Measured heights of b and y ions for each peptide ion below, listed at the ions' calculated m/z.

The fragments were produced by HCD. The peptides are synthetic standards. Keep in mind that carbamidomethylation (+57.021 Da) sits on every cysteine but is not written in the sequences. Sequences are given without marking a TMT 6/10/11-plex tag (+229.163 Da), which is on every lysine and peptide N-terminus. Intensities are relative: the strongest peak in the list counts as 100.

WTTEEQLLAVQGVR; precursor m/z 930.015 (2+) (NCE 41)
175.1190 100 y1
274.1874 6 y2
331.2088 22 y3
416.2495 60 b1
459.2674 19 y4
517.2972 31 b2
558.3358 20 y5
618.3448 26 b3
629.3729 23 y6
742.4570 20 y7
747.3875 57 b4
855.5411 15 y8
876.4301 49 b5
983.5997 23 y9
1004.4886 81 b6
1112.6422 20 y10
1117.5728 35 b7
1230.6567 10 b8
1241.6848 10 y11
1301.6938 5 b9
1342.7325 16 y12
1400.7623 4 b10
1443.7802 18 y13

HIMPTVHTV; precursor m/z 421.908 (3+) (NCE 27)
110.0706 14 Imm-H
118.0863 2 y1
184.1182 3 b1^2+
219.1339 7 y2
240.6602 15 b2^2+
306.1805 6 b3^2+
327.1845 21 y6^2+
356.1928 14 y3
367.2291 77 b1
405.2307 3 b5^2+
455.2613 4 y4
480.3132 100 b2
523.2944 3 b7^2+
556.3090 6 y5
611.3537 20 b3
653.3617 50 y6
784.4022 4 y7
908.5225 3 b6

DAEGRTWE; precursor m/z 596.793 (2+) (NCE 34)
148.0604 38 y1
334.1397 31 y2
345.1971 100 b1
379.7034 85 b5^2+
416.2343 75 b2
430.2272 38 b6^2+
435.1874 5 y3
523.2668 48 b7^2+
545.2769 71 b3
602.2983 21 b4
648.3100 75 y5
777.3526 11 y6
848.3897 84 y7

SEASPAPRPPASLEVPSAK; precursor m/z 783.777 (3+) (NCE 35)
316.2025 8 y4^2+
317.2022 17 b1
376.2757 38 y1
446.2448 28 b2
447.3128 15 y2
513.2825 21 b8^2+
517.2819 23 b3
534.3448 12 y3
604.3140 36 b4
631.3976 100 y4
645.8538 3 b11^2+
662.8873 17 y11^2+
689.3698 5 b12^2+
701.3668 3 b5
730.4661 19 y5
745.9119 6 b13^2+
772.4039 36 b6
789.4643 7 y13^2+
810.4332 52 b14^2+
859.5087 10 y6
859.9673 21 b15^2+
869.4566 3 b7
873.5092 16 y15^2+
908.4938 3 b16^2+
917.0252 9 y16^2+
952.0098 5 b17^2+
952.5438 18 y17^2+
972.5927 5 y7
987.5283 3 b18^2+
1017.0651 7 y18^2+
1025.5577 9 b8
1059.6248 6 y8
1130.6619 3 y9
1227.7146 4 y10
1324.7673 13 y11
1619.8590 15 b14
1718.9275 6 b15

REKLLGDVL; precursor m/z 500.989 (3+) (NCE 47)
132.1019 100 y1
193.6393 25 b1^2+
231.1703 25 y2
258.1606 17 b2^2+
386.2713 36 b1
436.7896 19 b3^2+
493.3316 28 b4^2+
493.8260 11 y7^2+
515.3139 39 b2
558.3473 50 y8^2+
578.3843 33 b6^2+
635.8978 89 b7^2+
1115.6874 14 y8

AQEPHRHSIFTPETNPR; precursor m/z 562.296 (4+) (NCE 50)
175.1190 55 y1
272.1717 54 y2
301.2073 45 b1
357.1825 9 y6^2+
362.5316 7 b7^3+
386.2146 15 y3
391.5423 13 b8^3+
396.7137 10 b5^2+
429.2659 76 b2
474.7643 49 b6^2+
487.2623 76 y4
543.2938 22 b7^2+
544.2932 4 b12^3+
558.3085 100 b3
586.8098 40 b8^2+
587.3074 32 b13^3+
616.3049 57 y5
643.3518 6 b9^2+
655.3613 12 b4
713.3577 80 y6
792.4202 13 b5
814.4053 5 y7

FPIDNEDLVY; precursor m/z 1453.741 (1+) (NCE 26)
377.2386 24 b1
474.2914 2 b2
587.3754 11 b3
702.4024 60 b4
816.4453 8 b5
945.4879 16 b6
1060.5149 62 b7
1077.5099 22 y9
1173.5989 57 b8
1272.6674 100 b9

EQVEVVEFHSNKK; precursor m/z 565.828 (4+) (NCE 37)
357.8940 25 y5^3+
359.2128 7 b1
367.2704 4 y2^2+
376.2757 8 y1
406.9168 10 y6^3+
424.2919 18 y3^2+
449.9310 4 y7^3+
467.8079 96 y4^2+
482.9538 6 y8^3+
487.2714 42 b2
515.9766 2 y9^3+
536.3374 78 y5^2+
586.3398 43 b3
609.8716 58 y6^2+
629.0122 1 b12^3+
663.8482 2 b9^2+
674.3929 66 y7^2+
715.3824 100 b4
723.9271 36 y8^2+
733.5336 1 y2
773.4613 11 y9^2+
814.4508 60 b5
837.9826 6 y10^2+
847.5765 3 y3
887.5168 2 y11^2+
913.5192 19 b6
934.6086 6 y4
1042.5618 20 b7
1189.6302 6 b8

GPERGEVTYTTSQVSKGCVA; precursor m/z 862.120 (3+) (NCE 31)
189.1234 7 y2
287.1917 6 b1
335.1977 6 b4^2+
428.2297 15 b6^2+
475.2705 6 y7^2+
477.7639 7 b7^2+
513.2870 7 b3
528.2878 14 b8^2+
539.2999 4 y8^2+
609.8195 19 b9^2+
660.3433 30 b10^2+
710.8671 34 b11^2+
754.3831 29 b12^2+
763.4333 26 y5
818.4124 70 b13^2+
850.4654 100 y6
855.4522 7 b6
867.9467 39 b14^2+
911.4626 10 b15^2+
949.5338 35 y7
1055.5682 7 b8
1077.5924 21 y8
1164.6244 21 y9
1218.6316 5 b9
1265.6721 10 y10
1366.7197 7 y11
1507.7590 4 b12

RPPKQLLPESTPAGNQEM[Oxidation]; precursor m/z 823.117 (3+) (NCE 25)
166.0532 49 y1
295.0958 26 y2
386.2713 21 b1
423.1544 13 y3
537.1973 8 y4
589.8923 8 b6^2+
594.2188 13 y5
646.4344 59 b7^2+
759.4821 41 b9^2+
762.3087 46 y7
853.5219 100 b11^2+
863.3564 5 y8
937.5668 38 b13^2+
950.3884 3 y9
966.0776 26 b14^2+
1023.0990 51 b15^2+
1041.5405 5 y17^2+
1087.1283 46 b16^2+
1151.6497 33 b17^2+
1176.4838 8 y11
1291.8615 3 b7

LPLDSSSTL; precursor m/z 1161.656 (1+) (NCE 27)
343.2543 84 b1
440.3070 4 b2
494.2457 1 y5
553.3911 17 b3
609.2726 1 y6
668.4180 100 b4
755.4501 16 b5
819.4094 90 y8
842.4821 17 b6
929.5141 18 b7
1030.5618 21 b8

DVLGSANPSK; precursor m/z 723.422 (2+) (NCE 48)
345.1971 100 b1
376.2757 16 y1
444.2656 32 b2
463.3078 6 y2
557.3496 12 b3
560.3605 21 y3
614.3711 12 b4
674.4034 4 y4
701.4031 11 b5
745.4406 2 y5
772.4402 3 b6
886.4832 3 b7

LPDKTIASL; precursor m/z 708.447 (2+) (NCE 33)
219.1339 3 y2
290.1711 1 y3
343.2543 100 b1
440.3070 1 b2
456.7996 7 b4^2+
507.3234 20 b5^2+
537.3239 8 y8^2+
555.3340 26 b3
563.8654 46 b6^2+
599.3840 50 b7^2+
642.9000 26 b8^2+
861.5607 12 y6
1073.6404 32 y8